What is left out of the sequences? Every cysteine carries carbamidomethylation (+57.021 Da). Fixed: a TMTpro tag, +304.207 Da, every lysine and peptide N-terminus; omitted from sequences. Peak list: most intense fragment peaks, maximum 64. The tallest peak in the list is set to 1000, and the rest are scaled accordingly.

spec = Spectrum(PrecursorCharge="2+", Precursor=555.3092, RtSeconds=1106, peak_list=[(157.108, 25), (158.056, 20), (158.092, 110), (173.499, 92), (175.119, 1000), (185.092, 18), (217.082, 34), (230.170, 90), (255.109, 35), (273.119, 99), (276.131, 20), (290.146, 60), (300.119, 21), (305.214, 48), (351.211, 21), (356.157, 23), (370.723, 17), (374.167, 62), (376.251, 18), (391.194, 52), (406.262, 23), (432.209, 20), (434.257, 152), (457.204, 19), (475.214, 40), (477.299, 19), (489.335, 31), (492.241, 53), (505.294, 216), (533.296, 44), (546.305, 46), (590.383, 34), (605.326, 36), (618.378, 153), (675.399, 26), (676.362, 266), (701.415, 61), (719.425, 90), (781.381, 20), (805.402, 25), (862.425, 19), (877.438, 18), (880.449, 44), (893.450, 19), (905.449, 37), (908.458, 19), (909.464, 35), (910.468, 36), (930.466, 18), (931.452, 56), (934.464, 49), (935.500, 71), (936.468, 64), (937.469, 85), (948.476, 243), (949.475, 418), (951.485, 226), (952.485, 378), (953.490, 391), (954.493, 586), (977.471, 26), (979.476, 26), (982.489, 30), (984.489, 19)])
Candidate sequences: {"EALTTDR": "confident, 99%"}
Modified residues: only the fixed ones
Chemical formula: C40[13C]7H81N11[15N]2O17
Calculated mass: 1108.6049 Da
Bonds covered: 6 of 6
Protein: Protein kinase C delta type (Prkcd, P09215)
Position in protein: 34-40
Annotated peaks:
y_1	175.119
y_2	290.146
y_3	391.194
y_4	492.241
y_5	605.326
y_6	676.362
b_1	434.257
b_2	505.294
b_3	618.378
b_4	719.425
b_6	935.500
y_1-18	157.108
y_1-17	158.092
y_2-17	273.119
y_3-17	374.167
y_4-17	475.214
b_4-18	701.415
a_1	406.262
a_2	477.299
a_3	590.383
precursor-18(2+)	546.305
TD internal	217.082
intact tag	305.214

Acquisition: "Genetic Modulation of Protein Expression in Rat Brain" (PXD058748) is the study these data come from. The specimen is from Rattus norvegicus. Recorded for this sample: material: whole brain. Digestion was done with trypsin. The measurements used Orbitrap Fusion as the mass spectrometer and HCD for fragmentation.